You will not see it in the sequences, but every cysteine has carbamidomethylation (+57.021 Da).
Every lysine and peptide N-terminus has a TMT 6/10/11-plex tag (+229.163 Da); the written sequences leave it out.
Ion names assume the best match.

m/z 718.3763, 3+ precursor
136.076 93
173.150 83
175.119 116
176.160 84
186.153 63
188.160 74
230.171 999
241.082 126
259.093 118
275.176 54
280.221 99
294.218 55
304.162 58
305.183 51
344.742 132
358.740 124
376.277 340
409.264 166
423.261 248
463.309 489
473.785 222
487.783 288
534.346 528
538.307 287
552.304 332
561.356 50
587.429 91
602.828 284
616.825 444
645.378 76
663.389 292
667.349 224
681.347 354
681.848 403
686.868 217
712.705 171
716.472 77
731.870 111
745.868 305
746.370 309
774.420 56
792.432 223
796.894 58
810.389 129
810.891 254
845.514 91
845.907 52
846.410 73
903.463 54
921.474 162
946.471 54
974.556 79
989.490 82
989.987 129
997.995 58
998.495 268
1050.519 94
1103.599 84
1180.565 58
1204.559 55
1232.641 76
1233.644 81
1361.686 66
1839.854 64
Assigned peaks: 376.28 y1, 463.31 y2, 534.35 y3, 663.39 y4, 792.43 y5, 921.47 y6, 1050.52 y7, 587.43 b1, 294.22 b1++, 716.47 b2, 358.74 b2++, 845.51 b3, 423.26 b3++, 974.56 b4, 487.78 b4++, 1103.60 b5, 552.30 b5++, 1232.64 b6, 616.83 b6++, 1361.69 b7, 681.35 b7++, 745.87 b8++, 810.39 b9++, 845.91 b10++, 645.38 y4-H2O, 774.42 y5-H2O, 903.46 y6-H2O, 712.71 prec-NH3+++, 241.08 internal-EE-H2O, 259.09 internal-EE, 230.17 cleaved tag, 681.85 b7++ iso1, 746.37 b8++ iso1, 846.41 b10++ iso1, 1233.64 b6 iso1
Proposed sequence: KEEEEEEEEASK, 99%
PTMs: only the fixed ones; Formula: C82[13C]12H152N17[15N]3O36; Calculated monoisotopic mass: 2152.0992 Da; Error: +3.7 ppm; Cleavages seen: 11 of 11; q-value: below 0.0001; From protein: Alpha-internexin (Ina, P46660); Protein positions: 448-459; Organism: Mus musculus; Precursor neutral mass: 2152.107 Da; Stretches of unproven order: none

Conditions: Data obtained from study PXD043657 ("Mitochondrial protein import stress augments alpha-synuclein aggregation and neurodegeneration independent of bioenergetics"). Species of origin: Mus musculus. Sample conditions: material: spinal cord, Triton X-100 insoluble fraction; extract: 0.5% Triton X-100 insoluble fraction. Digestion protease: trypsin. Measured on Orbitrap Fusion Lumos.